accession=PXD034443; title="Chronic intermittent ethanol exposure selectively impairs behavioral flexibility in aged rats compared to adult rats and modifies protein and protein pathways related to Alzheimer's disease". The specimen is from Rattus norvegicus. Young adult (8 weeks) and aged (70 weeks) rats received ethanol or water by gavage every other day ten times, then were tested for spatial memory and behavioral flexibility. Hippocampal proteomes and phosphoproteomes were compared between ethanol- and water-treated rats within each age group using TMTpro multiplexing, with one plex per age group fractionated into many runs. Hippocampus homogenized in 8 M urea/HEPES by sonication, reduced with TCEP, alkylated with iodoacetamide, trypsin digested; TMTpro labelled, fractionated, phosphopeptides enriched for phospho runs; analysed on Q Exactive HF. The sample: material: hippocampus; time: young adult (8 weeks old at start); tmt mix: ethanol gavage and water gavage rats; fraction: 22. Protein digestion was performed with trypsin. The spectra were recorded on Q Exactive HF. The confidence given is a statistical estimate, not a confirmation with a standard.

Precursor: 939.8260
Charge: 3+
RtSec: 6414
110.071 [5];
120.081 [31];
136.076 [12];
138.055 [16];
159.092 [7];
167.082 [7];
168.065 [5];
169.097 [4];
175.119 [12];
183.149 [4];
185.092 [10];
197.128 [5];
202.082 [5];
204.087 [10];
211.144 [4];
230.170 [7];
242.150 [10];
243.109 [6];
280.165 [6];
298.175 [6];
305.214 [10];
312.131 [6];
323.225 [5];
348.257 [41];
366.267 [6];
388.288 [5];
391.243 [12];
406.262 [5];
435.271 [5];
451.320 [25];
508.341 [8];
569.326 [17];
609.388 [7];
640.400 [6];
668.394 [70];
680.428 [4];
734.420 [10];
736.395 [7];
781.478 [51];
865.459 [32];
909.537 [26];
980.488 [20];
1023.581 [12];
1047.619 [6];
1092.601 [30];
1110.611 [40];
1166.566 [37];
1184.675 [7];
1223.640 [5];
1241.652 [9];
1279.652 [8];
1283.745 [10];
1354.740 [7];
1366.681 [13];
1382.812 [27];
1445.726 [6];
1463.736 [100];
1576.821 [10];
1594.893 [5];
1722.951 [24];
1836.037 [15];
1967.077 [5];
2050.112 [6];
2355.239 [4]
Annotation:
- 175.119: y1
- 435.271: y3
- 734.420: y6
- 865.459: y7
- 980.488: y8
- 1166.566: y9
- 1279.652: y10
- 1366.681: y11
- 1463.736: y12
- 1576.821: y13
- 406.262: b1
- 569.326: b2
- 668.394: b3
- 781.478: b4
- 909.537: b5
- 1023.581: b6
- 1110.611: b7
- 1241.652: b8
- 1354.740: b9
- 1445.726: y12-H2O
- 1092.601: b7-H2O
- 1223.640: b8-H2O
- 640.400: a3
- 167.082: internal-PS-H2O
- 183.149: internal-LP-CO
- 185.092: internal-PS
- 202.082: internal-NS
- 211.144: internal-LP
- 242.150: internal-LQ
- 243.109: internal-QN
- 280.165: internal-LPS-H2O
- 298.175: internal-LPS
- 120.081: immonium F
- 136.076: immonium Y
- 159.092: immonium W
- 305.214: whole tag
Shortlist:
  [TMTpro]-TYVLQNSMLPSIWDMGLELFR - 0.99
Mods: a TMTpro tag on the N-terminus; Elemental formula: C123[13C]7H202N28[15N]2O35S2; Calculated mass: 2816.4566 Da; Precursor error: -0.1 ppm; Explained intensity: 69%; Backbone bonds with an ion: 17 of 20